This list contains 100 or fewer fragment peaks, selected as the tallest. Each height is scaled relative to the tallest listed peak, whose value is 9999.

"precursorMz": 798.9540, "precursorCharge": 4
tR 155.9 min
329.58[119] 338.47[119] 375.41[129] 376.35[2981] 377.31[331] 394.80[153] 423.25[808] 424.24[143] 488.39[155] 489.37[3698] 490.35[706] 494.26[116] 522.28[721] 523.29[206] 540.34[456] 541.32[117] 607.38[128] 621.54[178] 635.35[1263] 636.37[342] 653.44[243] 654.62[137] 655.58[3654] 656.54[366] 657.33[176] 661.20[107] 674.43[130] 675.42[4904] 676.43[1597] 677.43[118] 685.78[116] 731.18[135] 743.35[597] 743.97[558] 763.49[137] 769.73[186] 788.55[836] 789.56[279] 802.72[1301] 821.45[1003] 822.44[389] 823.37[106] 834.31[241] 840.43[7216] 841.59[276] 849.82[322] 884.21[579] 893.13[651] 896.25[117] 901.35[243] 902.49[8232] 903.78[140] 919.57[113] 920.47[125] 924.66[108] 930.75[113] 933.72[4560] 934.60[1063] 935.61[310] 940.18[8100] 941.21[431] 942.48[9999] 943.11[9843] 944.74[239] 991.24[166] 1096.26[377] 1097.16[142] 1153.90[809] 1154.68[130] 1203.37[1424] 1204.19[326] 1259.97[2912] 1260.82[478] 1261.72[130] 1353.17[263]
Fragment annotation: y1+ = 376.35 | y1+ 13C = 377.31 | y2+ = 489.37 | y2+ 13C = 490.35 | y9++ = 655.58 | y3+ = 675.42 | y3+ 13C = 676.43 | b11++ = 743.35 | y4+ = 788.55 | y4+ 13C = 789.56 | b14++ = 893.13 | b15-H2O++ = 933.72 | b15++ = 942.48 | b18++ = 1096.26 | b19++ = 1153.90 | b20++ = 1203.37 | b21++ or y20-H2O++ = 1259.97
First choice: (tmt)-VQSLVDTIREDPDSVPPIDVLWIK(tmt)
How sure: very high, 99%
PTMs: a TMT 6/10/11-plex tag on the N-terminus and a TMT 6/10/11-plex tag on K24; Precursor mass error: +0.7 ppm; Protein: Sulfiredoxin-1 (SRXN1, Q9BYN0); Species: Homo sapiens; Precursor neutral mass: 3191.787 Da

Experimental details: Source organism: Homo sapiens. Experimental condition: fraction: 17. Digestion: trypsin. Instrument: Orbitrap Fusion Lumos (fragmentation by CID). Expect fragment mass errors of up to 0.5 m/z.